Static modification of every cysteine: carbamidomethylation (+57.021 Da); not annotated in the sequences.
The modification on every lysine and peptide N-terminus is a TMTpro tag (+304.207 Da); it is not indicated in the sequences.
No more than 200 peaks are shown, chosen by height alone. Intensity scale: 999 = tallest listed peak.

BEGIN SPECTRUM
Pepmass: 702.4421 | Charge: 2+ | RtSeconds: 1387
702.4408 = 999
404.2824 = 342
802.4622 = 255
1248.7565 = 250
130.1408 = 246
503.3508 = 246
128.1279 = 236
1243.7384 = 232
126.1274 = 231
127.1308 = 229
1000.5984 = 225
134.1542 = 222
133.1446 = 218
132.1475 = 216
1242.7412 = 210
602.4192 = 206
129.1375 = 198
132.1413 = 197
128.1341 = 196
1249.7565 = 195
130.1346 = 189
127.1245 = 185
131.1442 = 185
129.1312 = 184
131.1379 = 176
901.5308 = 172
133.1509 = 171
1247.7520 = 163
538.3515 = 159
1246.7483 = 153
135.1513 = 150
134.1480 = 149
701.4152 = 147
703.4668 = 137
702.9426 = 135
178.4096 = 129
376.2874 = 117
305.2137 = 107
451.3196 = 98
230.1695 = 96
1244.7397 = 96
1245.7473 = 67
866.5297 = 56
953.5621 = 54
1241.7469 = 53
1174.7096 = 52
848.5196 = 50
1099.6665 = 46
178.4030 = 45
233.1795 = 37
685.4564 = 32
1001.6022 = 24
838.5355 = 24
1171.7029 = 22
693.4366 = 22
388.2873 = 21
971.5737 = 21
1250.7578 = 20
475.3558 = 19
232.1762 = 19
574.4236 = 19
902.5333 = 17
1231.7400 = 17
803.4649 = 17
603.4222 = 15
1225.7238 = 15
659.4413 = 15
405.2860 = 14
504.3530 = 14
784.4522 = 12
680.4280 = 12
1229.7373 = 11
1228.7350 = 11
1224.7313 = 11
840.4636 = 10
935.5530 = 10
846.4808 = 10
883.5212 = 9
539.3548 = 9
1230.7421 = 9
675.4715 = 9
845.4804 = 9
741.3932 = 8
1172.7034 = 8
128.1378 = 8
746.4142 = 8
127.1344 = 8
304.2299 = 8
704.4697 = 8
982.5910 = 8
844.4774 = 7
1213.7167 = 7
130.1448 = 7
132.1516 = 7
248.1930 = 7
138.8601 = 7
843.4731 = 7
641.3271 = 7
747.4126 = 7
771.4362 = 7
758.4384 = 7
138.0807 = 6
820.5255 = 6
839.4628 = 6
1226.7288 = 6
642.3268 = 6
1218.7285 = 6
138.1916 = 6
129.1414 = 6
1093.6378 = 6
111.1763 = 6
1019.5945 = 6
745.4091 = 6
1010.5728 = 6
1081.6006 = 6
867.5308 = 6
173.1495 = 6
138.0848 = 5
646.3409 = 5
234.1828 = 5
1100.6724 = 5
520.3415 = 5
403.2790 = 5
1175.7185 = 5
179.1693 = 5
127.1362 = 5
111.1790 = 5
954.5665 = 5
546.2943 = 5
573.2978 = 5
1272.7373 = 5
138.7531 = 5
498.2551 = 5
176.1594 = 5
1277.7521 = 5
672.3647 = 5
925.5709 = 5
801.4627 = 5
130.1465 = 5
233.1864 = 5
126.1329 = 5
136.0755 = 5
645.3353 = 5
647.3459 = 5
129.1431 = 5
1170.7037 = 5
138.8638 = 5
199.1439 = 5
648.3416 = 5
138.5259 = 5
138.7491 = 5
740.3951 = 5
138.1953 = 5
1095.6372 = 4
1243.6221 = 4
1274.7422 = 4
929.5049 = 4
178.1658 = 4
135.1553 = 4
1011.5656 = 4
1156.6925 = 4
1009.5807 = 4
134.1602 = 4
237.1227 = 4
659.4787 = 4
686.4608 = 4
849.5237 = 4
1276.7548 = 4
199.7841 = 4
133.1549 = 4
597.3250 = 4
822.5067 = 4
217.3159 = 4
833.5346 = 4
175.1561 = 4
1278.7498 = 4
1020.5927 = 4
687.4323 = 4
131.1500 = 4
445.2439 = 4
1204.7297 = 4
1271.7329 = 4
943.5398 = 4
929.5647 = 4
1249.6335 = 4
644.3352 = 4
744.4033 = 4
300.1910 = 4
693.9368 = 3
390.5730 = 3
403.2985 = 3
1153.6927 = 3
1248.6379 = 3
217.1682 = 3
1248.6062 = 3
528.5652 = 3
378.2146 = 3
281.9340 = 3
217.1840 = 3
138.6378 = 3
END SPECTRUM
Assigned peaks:
| m/z | ion |
|---|---|
| 451.3196 | y1+ |
| 538.3515 | y2+ |
| 802.4622 | y4+ |
| 901.5308 | y5+ |
| 1000.5984 | y6+ |
| 404.2824 | b1+ |
| 503.3508 | b2+ |
| 602.4192 | b3+ |
| 866.5297 | b5+ |
| 953.5621 | b6+ |
| 520.3415 | y2-H2O+ |
| 784.4522 | y4-H2O+ |
| 883.5212 | y5-H2O+ |
| 982.5910 | y6-H2O+ |
| 685.4564 | b4-H2O+ |
| 848.5196 | b5-H2O+ |
| 935.5530 | b6-H2O+ |
| 376.2874 | a1+ |
| 475.3558 | a2+ |
| 574.4236 | a3+ |
| 838.5355 | a5+ |
| 925.5709 | a6+ |
| 693.4366 | parent-H2O++ |
| 702.4408 | parent++ |
| 199.1439 | int. VV |
| 300.1910 | int. VVT |
| 136.0755 | imm Y |
| 305.2137 | intact tag |
| 126.1274 | tag reporter |
| 126.1329 | tag reporter |
| 127.1245 | tag reporter |
| 127.1308 | tag reporter |
| 127.1344 | tag reporter |
| 127.1362 | tag reporter |
| 128.1279 | tag reporter |
| 128.1341 | tag reporter |
| 128.1378 | tag reporter |
| 129.1312 | tag reporter |
| 129.1375 | tag reporter |
| 129.1414 | tag reporter |
| 129.1431 | tag reporter |
| 130.1346 | tag reporter |
| 130.1408 | tag reporter |
| 130.1448 | tag reporter |
| 130.1465 | tag reporter |
| 131.1379 | tag reporter |
| 131.1442 | tag reporter |
| 131.1500 | tag reporter |
| 132.1413 | tag reporter |
| 132.1475 | tag reporter |
| 132.1516 | tag reporter |
| 133.1446 | tag reporter |
| 133.1509 | tag reporter |
| 133.1549 | tag reporter |
| 134.1480 | tag reporter |
| 134.1542 | tag reporter |
| 134.1602 | tag reporter |
| 135.1513 | tag reporter |
| 135.1553 | tag reporter |
| 405.2860 | b1+ iso1 |
| 504.3530 | b2+ iso1 |
| 539.3548 | y2+ iso1 |
| 603.4222 | b3+ iso1 |
| 686.4608 | b4-H2O+ iso1 |
| 693.9368 | parent-H2O++ iso1 |
| 702.9426 | parent++ iso1 |
| 803.4649 | y4+ iso1 |
| 849.5237 | b5-H2O+ iso1 |
| 867.5308 | b5+ iso1 |
| 902.5333 | y5+ iso1 |
| 954.5665 | b6+ iso1 |
| 1001.6022 | y6+ iso1 |
Proposed sequence: VVVTYSK
Estimated probability: 95%
Theoretical neutral mass: 1402.8681 Da
Explained intensity: 72%
Backbone bonds with an ion: 5 of 6
From protein: Cation-independent mannose-6-phosphate receptor (IGF2R, P11717)

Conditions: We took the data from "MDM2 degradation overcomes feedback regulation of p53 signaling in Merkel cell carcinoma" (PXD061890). The biological material was derived from Homo sapiens. Proteolysis: trypsin. Mass spectrometer: Orbitrap Fusion Lumos. Fragmentation method: HCD.